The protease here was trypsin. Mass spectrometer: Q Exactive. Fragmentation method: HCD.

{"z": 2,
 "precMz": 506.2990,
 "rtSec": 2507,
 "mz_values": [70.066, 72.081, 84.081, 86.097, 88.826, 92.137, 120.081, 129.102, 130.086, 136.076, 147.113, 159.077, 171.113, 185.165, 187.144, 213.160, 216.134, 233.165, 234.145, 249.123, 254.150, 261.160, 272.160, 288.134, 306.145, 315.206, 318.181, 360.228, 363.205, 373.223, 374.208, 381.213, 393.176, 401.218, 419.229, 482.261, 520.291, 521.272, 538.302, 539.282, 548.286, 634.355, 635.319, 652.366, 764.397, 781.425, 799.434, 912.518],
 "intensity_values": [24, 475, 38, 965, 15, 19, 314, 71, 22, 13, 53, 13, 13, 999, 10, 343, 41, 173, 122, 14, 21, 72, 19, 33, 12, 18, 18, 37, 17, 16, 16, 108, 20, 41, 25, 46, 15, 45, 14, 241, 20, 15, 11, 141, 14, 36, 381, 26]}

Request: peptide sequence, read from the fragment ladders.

The precursor ion at m/z 506.2990 carries charge 2+, so its neutral mass is 1010.583 Da.

y-ion series, C-terminus onward, starting at 19.018 (water plus a proton):
y1 147.113: +128.095 = K
y2 234.145: +87.032 = S
y3 381.213: +147.068 = F
y4 482.261: +101.048 = T
y5 539.282: +57.021 = G
y6 652.366: +113.084 = L/I
y7 799.434: +147.068 = F
y8 912.518: +113.084 = L/I
Gap between the last y ion and the whole peptide (MH+): 99.07 = V

Beginning at a proton (1.007), read the b ions from the N-terminus:
b2 213.160: +212.153 = possibly L/I + V (order not shown)
b3 360.228: +147.068 = F

Result: VIFLGTFSK, 1010.580 Da (calculated). Note that the steps do not separate L from I.

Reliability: confident
Peak annotations:
185.165,a2
86.097,imm L/I
72.081,imm V
799.434,y7
213.160,b2
120.081,imm F
539.282,y5
233.165,int. IF-CO
652.366,y6
234.145,y2
381.213,y3
261.160,int. IF
129.102,y1-H2O
147.113,y1
482.261,y4
521.272,y5-H2O
216.134,y2-H2O
84.081,imm K-NH3
360.228,b3
781.425,y7-H2O
288.134,int. GTF-H2O
912.518,y8
419.229,int. FLGT
130.086,y1-NH3
254.150,int. LGT-H2O
393.176,int. GTFS
272.160,int. LGT
318.181,int. FLG
363.205,y3-H2O
634.355,y6-H2O
249.123,int. TF
159.077,int. GT
171.113,int. LG
306.145,int. GTF